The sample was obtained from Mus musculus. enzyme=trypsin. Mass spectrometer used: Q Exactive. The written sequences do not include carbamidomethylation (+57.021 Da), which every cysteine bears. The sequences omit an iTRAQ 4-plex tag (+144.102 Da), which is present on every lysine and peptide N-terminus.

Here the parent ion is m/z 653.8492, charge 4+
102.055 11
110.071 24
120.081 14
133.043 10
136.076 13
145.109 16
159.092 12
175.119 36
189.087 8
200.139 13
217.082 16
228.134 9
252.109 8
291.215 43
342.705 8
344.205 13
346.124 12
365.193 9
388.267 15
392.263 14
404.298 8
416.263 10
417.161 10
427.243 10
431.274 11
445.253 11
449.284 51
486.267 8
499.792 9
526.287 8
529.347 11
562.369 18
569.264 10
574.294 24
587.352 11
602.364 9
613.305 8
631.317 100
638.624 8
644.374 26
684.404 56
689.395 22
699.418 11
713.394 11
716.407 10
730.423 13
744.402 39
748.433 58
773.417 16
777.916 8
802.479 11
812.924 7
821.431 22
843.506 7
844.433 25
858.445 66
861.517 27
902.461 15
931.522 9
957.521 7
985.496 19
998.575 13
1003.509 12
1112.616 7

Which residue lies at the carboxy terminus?
Lysine, K.

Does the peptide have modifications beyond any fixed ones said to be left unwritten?
No reportable modification.

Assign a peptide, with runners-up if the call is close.
  AQTEGINISEEALNHLGEIGTK (firm)

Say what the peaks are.
| m/z | ion |
|---|---|
| 102.055 | Imm-E |
| 110.071 | Imm-H |
| 145.109 | cleaved tag |
| 189.087 | internal-SE-CO |
| 200.139 | internal-IN-CO |
| 217.082 | internal-SE |
| 228.134 | internal-IN |
| 252.109 | internal-NH |
| 291.215 | y1 |
| 344.205 | b2 |
| 346.124 | internal-SEE |
| 365.193 | internal-LNH |
| 392.263 | y2 |
| 417.161 | internal-SEEA |
| 427.243 | b3-H2O |
| 431.274 | y3-H2O |
| 445.253 | b3 |
| 449.284 | y3 |
| 499.792 | y8++ |
| 562.369 | y4 |
| 574.294 | b4 |
| 613.305 | b5-H2O |
| 631.317 | b5 |
| 713.394 | y12++ |
| 716.407 | a6 |
| 730.423 | y6-H2O |
| 744.402 | b6 |
| 748.433 | y6 |
| 777.916 | y13++ |
| 812.924 | y14-NH3++ |
| 821.431 | y14++ |
| 843.506 | y7-H2O |
| 858.445 | b7 |
| 861.517 | y7 |
| 998.575 | y8 |
| 1112.616 | y9 |

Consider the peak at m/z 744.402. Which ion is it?
m/z 744.402: b6, the first 6 residues (AQTEGI), charge 1+.

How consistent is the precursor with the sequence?
The calculated value is m/z 653.8497, and the resulting error is -0.8 ppm.